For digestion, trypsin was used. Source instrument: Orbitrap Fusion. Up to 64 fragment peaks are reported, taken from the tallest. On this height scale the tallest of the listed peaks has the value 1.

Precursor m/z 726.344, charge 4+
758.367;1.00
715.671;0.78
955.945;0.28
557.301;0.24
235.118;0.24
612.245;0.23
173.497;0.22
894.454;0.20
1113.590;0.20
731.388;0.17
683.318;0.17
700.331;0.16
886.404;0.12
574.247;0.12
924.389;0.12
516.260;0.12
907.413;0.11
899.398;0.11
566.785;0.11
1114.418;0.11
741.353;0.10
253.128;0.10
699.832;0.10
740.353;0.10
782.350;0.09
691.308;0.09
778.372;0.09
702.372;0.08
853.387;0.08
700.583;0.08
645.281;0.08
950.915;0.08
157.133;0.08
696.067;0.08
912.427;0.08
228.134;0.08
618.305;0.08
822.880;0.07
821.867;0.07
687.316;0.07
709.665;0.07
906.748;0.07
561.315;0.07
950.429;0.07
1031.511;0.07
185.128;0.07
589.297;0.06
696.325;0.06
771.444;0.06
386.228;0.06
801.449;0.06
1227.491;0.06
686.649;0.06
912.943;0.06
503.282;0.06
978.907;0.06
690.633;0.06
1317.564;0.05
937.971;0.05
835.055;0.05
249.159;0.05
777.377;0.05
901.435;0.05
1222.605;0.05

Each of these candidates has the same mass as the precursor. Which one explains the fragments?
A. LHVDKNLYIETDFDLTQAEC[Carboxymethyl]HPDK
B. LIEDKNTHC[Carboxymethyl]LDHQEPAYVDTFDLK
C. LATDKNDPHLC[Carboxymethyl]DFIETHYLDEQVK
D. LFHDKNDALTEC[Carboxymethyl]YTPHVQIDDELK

Answer: C (LATDKNDPHLC[Carboxymethyl]DFIETHYLDEQVK).

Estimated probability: 0.99
Fragment matches: 157.133 a2+, 185.128 b2+, 228.134 QV internal, 235.118 PH internal, 503.282 y4+, 516.260 y8++, 566.785 y9++, 618.305 y5+, 683.318 y16+++, 691.308 b12++, 715.671 y17+++, 731.388 y6+, 740.353 b7-H2O+, 758.367 b7+, 886.404 b22+++, 894.454 y7+, 899.398 y14++, 906.748 y22+++, 955.945 y15++, 1031.511 y8+